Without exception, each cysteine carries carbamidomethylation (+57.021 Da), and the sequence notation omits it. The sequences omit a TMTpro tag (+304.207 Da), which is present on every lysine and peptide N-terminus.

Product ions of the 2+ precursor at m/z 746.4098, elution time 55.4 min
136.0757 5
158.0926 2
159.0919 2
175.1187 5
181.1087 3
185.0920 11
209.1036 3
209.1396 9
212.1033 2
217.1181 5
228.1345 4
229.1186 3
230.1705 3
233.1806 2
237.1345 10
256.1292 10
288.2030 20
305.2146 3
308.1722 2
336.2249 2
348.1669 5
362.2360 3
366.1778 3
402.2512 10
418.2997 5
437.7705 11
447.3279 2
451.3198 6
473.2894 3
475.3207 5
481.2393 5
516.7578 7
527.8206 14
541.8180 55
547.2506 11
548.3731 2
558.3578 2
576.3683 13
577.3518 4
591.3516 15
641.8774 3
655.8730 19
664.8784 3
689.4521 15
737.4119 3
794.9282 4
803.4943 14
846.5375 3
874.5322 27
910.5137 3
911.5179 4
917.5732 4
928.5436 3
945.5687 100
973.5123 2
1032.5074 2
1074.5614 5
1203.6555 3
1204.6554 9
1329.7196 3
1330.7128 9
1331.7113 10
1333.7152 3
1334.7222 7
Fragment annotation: 547.2506 -> y4; 362.2360 -> b1 +G; 475.3207 -> b2 +I; 576.3683 -> b3 +T; 689.4521 -> b4 +I; 803.4943 -> b5 +N; 874.5322 -> b6 +A; 945.5687 -> b7 +A; 541.8180 -> b8++ +H; 591.3516 -> b9++ +V; 655.8730 -> b10++ +E; 558.3578 -> b3-H2O; 928.5436 -> b7-NH3; 447.3279 -> a2; 548.3731 -> a3; 846.5375 -> a6; 917.5732 -> a7; 737.4119 -> prec-H2O++; 181.1087 -> internal AH-CO; 209.1036 -> internal AH; 209.1396 -> internal HV-CO; 228.1345 -> internal IN; 229.1186 -> internal VE; 237.1345 -> internal HV; 308.1722 -> internal AHV; 348.1669 -> internal HVE-H2O; 366.1778 -> internal HVE; 136.0757 -> imm Y; 305.2146 -> intact tag
Suggested sequence: GITINAAHVEY
Confidence in the match: confident, 99%
Modified residues: only the fixed ones | Mass error: -0.2 ppm | Intensity explained: 64% | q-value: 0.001 | Protein match: Elongation factor Tu, mitochondrial (Tufm, Q8BFR5) | Position in protein: 105-115 | Species: Mus musculus | Peptide ends: one end was not made by the enzyme

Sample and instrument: Species sampled: Mus musculus. Sample details: extract: streptavidin-enriched biotinylated proteins; fraction: fraction 4. Protease used: trypsin. Fragmentation mode: HCD.